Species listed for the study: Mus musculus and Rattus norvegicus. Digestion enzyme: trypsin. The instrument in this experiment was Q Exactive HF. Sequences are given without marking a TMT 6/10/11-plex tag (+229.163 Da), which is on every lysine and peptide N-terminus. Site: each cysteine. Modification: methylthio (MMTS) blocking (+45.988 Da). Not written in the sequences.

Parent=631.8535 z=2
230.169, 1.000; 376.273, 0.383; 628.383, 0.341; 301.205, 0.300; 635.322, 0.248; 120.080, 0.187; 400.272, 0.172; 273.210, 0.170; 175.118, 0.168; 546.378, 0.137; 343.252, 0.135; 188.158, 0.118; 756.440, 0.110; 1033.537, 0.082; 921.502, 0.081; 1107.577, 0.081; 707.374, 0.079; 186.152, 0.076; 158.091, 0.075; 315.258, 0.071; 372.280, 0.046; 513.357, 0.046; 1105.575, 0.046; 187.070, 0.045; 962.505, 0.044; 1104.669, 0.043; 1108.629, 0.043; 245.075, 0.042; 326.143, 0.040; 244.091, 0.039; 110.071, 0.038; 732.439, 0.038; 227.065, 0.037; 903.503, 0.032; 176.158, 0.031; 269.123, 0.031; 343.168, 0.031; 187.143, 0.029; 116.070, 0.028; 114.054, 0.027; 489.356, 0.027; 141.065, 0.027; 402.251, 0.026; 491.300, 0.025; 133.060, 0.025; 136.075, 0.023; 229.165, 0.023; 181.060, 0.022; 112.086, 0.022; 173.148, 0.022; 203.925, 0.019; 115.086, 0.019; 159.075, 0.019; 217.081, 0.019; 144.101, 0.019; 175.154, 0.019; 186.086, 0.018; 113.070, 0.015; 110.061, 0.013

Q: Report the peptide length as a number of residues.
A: Length: 9 residues.

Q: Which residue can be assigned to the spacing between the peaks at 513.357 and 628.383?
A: Delta = 115.026; match: aspartate (D) (residue mass 115.027).

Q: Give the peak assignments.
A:
* 175.118 = y1+
* 635.322 = y5+
* 962.505 = y8+
* 301.205 = b1+
* 400.272 = b2+
* 513.357 = b3+
* 628.383 = b4+
* 756.440 = b5+
* 903.503 = b6+
* 158.091 = y1-NH3+
* 343.168 = y3-NH3+
* 273.210 = a1+
* 372.280 = a2+
* 112.086 = imm R-NH3
* 120.080 = imm F
* 230.169 = intact tag

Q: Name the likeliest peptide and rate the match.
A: AVIDQFGQR
How sure: 0.98
Alternatives: none close

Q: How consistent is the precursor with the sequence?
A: By calculation the m/z is 631.8564, which means an error of -4.5 ppm.

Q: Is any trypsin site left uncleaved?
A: The peptide contains none.

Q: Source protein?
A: Rab proteins geranylgeranyltransferase component A 1 (Chm, P37727, Rattus norvegicus), residues 415 to 423.